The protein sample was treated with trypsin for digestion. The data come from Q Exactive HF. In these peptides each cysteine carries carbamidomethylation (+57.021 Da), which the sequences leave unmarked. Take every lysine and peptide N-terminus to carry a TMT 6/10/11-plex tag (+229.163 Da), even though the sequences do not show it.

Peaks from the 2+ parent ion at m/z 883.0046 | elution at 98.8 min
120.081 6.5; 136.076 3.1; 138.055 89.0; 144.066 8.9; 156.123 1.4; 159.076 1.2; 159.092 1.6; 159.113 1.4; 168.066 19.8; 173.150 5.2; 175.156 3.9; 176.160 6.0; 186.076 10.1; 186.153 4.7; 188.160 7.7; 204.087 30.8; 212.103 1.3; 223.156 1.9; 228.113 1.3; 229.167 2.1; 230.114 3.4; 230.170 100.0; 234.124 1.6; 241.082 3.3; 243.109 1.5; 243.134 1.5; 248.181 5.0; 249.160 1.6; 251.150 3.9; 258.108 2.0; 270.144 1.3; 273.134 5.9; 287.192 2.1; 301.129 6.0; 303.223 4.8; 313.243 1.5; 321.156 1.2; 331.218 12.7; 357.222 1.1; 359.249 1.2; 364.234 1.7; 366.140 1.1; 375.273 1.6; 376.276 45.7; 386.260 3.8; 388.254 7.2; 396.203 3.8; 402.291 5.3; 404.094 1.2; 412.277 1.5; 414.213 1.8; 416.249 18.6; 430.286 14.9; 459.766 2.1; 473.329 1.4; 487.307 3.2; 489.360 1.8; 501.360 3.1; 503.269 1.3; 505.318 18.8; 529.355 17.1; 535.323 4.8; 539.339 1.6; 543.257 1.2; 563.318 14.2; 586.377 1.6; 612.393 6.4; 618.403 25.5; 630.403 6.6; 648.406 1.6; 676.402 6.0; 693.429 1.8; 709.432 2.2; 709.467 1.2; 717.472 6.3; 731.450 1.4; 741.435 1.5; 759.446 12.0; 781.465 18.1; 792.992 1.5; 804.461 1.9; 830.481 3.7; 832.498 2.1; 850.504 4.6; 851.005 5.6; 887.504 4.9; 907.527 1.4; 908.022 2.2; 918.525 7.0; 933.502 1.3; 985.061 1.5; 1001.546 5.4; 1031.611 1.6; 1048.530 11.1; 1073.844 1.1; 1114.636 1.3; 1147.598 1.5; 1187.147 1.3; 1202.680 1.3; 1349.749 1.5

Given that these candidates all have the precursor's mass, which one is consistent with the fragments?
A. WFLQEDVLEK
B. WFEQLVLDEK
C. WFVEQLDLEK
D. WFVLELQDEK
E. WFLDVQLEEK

Option: A; peptide: WFLQEDVLEK. Matched fragment ions of the b and y series: 14 for A, 8 for B, 8 for C, 6 for D and 7 for E.

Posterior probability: 99%
What each peak is: 376.28: y1, 505.32: y2, 618.40: y3, 717.47: y4, 832.50: y5, 1202.68: y8, 1349.75: y9, 416.25: b1, 563.32: b2, 676.40: b3, 804.46: b4, 933.50: b5, 1048.53: b6, 1147.60: b7, 359.25: y1-NH3, 487.31: y2-H2O, 388.25: a1, 535.32: a2, 648.41: a3, 120.08: imm F, 159.09: imm W, 230.17: tag ion